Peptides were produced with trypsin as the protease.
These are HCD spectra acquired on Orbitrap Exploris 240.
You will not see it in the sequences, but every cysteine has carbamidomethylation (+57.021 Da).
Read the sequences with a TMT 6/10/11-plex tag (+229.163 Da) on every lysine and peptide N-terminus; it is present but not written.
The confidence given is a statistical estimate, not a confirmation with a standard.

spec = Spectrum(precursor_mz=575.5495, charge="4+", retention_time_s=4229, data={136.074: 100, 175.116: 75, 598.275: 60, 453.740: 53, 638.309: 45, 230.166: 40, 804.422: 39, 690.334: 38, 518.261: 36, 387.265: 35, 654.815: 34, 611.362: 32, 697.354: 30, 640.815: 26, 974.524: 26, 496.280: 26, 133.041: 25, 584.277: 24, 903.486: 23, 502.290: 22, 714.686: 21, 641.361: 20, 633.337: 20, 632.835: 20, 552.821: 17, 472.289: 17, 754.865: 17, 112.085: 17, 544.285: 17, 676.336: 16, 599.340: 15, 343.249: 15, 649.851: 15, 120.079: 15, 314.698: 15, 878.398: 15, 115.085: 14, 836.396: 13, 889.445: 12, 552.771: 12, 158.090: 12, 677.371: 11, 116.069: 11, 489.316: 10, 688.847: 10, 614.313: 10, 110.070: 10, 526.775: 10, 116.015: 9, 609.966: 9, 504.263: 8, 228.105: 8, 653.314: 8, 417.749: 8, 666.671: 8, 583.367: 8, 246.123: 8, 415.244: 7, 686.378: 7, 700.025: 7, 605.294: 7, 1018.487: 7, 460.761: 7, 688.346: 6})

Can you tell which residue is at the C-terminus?
Arginine (R)

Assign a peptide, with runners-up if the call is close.
#1 LERYDECLAVYRDLVR	0.99

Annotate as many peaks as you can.
ion	m/z
immonium R-NH3	112.085
immonium C(cam)	133.041
immonium Y	136.074
y1-NH3	158.090
y1	175.116
intact tag	230.166
b3++	314.698
b1	343.249
y3	387.265
b5++	453.740
y7++	460.761
b2	472.289
y8++	496.280
y4	502.290
b6++	518.261
y9++	552.821
b7++	598.275
y14+++	609.966
b3-NH3	611.362
y10++	632.835
y10++ M+1	633.337
b13+++	638.309
y5-NH3	641.361
b8++	654.815
y11-H2O++	688.346
y11-NH3++	688.847
b9++	690.334
y11++	697.354
y12++	754.865
y6-NH3	804.422
y13++	836.396
b5-NH3	889.445
y7-NH3	903.486
y8-NH3	974.524
b6-NH3	1018.487

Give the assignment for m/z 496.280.
That peak, m/z 496.280, is y8++: the last 8 residues (AVYRDLVR), charge 2+.